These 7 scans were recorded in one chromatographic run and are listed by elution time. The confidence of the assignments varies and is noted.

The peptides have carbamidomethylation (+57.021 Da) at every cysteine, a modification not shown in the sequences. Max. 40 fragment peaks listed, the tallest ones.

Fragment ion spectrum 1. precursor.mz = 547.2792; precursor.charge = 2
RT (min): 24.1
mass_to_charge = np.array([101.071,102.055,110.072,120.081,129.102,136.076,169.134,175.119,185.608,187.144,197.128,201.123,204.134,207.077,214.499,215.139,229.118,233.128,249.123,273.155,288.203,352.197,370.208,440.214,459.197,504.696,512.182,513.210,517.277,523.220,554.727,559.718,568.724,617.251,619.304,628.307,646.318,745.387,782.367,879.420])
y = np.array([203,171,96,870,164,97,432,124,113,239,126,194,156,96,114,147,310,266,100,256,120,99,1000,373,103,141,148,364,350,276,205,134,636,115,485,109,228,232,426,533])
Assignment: LTPYSDEIR
ID confidence: almost certain, 99%
Modified residues: none
Calculated mass: 1092.5451 Da
Protein's organism: Xenopus laevis
Fragment annotation: {"102.06": "imm E", "136.08": "imm Y", "175.12": "y1", "187.14": "a2", "197.13": "b2-H2O", "215.14": "b2", "288.20": "y2", "440.21": "y7(2+)", "619.30": "y5", "782.37": "y6", "879.42": "y7"}

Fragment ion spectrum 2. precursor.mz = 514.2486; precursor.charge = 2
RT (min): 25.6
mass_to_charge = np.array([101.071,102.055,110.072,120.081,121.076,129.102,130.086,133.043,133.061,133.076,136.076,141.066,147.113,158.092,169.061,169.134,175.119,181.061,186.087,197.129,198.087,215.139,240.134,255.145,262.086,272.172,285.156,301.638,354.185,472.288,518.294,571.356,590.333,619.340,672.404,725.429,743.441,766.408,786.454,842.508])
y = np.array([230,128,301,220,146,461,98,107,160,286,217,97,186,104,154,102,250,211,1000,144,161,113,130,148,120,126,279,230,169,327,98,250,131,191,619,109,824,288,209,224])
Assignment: NM(ox)FTELTR
ID confidence: highly likely, 90%
Modified residues: oxidation on M2
Calculated mass: 1026.4804 Da
Protein's organism: Xenopus laevis
Fragment annotation: {"102.06": "imm E", "120.08": "imm F", "158.09": "y1-NH3", "175.12": "y1", "198.09": "b2-CH4SO", "262.09": "b2", "518.29": "y4", "619.34": "y5", "766.41": "y6"}

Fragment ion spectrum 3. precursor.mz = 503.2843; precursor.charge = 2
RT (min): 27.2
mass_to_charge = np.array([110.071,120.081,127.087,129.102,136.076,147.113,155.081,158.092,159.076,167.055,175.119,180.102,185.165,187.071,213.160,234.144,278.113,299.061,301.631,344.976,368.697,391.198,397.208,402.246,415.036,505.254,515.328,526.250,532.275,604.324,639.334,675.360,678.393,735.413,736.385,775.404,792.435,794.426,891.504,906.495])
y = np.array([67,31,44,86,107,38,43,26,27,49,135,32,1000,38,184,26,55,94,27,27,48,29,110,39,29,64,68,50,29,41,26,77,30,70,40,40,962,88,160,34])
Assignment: VIGPLEYSK
ID confidence: almost certain, 99%
Modified residues: none
Calculated mass: 1004.5542 Da
Fragment annotation: {"127.09": "internal GP-CO", "129.10": "y1-H2O", "136.08": "imm Y", "147.11": "y1", "155.08": "internal GP", "185.17": "a2", "213.16": "b2", "234.14": "y2", "368.70": "y6(2+)", "397.21": "y3", "526.25": "y4", "639.33": "y5", "736.39": "y6", "775.40": "y7-H2O", "906.50": "y8"}

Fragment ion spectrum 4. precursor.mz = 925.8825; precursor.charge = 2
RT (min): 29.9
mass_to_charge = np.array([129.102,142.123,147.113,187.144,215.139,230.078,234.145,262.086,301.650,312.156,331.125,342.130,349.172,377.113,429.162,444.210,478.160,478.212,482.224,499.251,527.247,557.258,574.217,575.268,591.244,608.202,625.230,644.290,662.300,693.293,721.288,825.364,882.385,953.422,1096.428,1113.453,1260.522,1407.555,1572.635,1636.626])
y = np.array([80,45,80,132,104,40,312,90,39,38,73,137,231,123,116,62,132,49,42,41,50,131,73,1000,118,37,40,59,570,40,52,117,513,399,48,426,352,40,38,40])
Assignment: ITDNM(ox)FCAGYSPEDSK
ID confidence: almost certain, 99%
Modified residues: oxidation on M5
Calculated mass: 1849.7499 Da
Fragment annotation: {"129.10": "y1-H2O", "147.11": "y1", "187.14": "a2", "215.14": "b2", "230.08": "internal DN", "234.15": "y2", "262.09": "internal NM(ox)", "312.16": "b3-H2O", "331.13": "internal TDN", "342.13": "internal PED", "349.17": "y3", "377.11": "internal DNM(ox)", "429.16": "internal SPED", "444.21": "b4", "478.16": "internal TDNM(ox)", "478.21": "y4", "527.25": "b5-CH4SO", "557.26": "y5-H2O", "574.22": "b5-NH3", "575.27": "y5", "591.24": "b5", "644.29": "y6-H2O", "662.30": "y6", "721.29": "b6-NH3", "825.36": "y7", "882.39": "y8", "953.42": "y9", "1096.43": "y10-NH3", "1113.45": "y10", "1260.52": "y11", "1407.56": "y12", "1572.64": "y14-CH4SO", "1636.63": "y14"}

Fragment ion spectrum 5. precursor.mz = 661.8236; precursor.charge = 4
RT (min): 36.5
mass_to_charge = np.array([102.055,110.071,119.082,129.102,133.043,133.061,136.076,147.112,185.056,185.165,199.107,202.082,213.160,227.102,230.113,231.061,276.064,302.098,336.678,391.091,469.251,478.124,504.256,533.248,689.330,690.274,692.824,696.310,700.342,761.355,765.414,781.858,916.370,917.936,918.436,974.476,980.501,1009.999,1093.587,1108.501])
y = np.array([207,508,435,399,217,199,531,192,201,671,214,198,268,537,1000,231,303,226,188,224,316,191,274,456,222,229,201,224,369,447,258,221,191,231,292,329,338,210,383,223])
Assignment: SNCKPIPATLVLCHDIEYPNM(ox)R
ID confidence: about even, 60%
Fragment annotation: {"102.06": "imm E", "110.07": "imm H", "133.04": "imm C(cam)", "136.08": "imm Y", "185.06": "b2-NH3", "202.08": "b2", "469.25": "y4-CH4SO", "533.25": "y4", "696.31": "y5", "700.34": "b6", "761.36": "y6-CH4SO", "781.86": "y12(2+)"}

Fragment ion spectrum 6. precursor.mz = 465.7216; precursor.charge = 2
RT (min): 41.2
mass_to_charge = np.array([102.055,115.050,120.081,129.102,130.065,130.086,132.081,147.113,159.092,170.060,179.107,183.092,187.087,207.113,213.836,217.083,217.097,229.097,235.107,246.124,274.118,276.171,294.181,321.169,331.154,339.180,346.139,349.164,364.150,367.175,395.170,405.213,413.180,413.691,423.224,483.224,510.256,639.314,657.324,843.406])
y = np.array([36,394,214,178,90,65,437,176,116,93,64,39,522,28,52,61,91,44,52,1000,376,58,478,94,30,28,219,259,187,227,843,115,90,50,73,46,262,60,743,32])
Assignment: SWFSEFK
ID confidence: almost certain, 99%
Modified residues: none
Calculated mass: 929.4283 Da
Fragment annotation: {"102.06": "imm E", "120.08": "imm F", "129.10": "y1-H2O", "130.09": "y1-NH3", "147.11": "y1", "159.09": "imm W", "207.11": "internal FS-CO", "217.08": "internal SE", "217.10": "internal FS-H2O", "235.11": "internal FS", "246.12": "a2", "274.12": "b2", "276.17": "y2-H2O", "294.18": "y2", "346.14": "internal FSE-H2O", "364.15": "internal FSE", "405.21": "y3-H2O", "413.69": "y6-NH3(2+)", "423.22": "y3", "510.26": "y4", "639.31": "y5-H2O", "657.32": "y5", "843.41": "y6"}

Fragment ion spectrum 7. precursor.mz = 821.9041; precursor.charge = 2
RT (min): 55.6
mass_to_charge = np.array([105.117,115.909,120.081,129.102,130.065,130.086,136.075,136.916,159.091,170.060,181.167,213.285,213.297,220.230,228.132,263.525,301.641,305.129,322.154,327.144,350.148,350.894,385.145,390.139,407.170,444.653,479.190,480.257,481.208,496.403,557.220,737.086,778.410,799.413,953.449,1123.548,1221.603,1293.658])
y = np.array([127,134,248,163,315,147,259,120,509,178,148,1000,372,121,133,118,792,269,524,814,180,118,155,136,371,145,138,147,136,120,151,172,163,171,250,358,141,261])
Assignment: WYGIGLASNSNWFK
ID confidence: highly likely, 90%
Modified residues: none
Calculated mass: 1641.7940 Da
Fragment annotation: {"120.08": "imm F", "129.10": "y1-H2O", "130.09": "y1-NH3", "136.08": "imm Y", "159.09": "imm W", "228.13": "internal GIG", "322.15": "a2", "350.15": "b2", "407.17": "b3", "480.26": "y3", "953.45": "y8", "1123.55": "y10", "1293.66": "y12"}

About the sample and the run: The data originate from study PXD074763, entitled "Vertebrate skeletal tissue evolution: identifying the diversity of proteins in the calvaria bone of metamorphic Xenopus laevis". Origin (species): Xenopus laevis. Experimental condition: material: calvaria bone (frontoparietal); time: stage NF60 (metamorphic tadpole). The proteins had been digested by trypsin. The mass spectrometer used was Q Exactive HF-X, with HCD as the fragmentation method.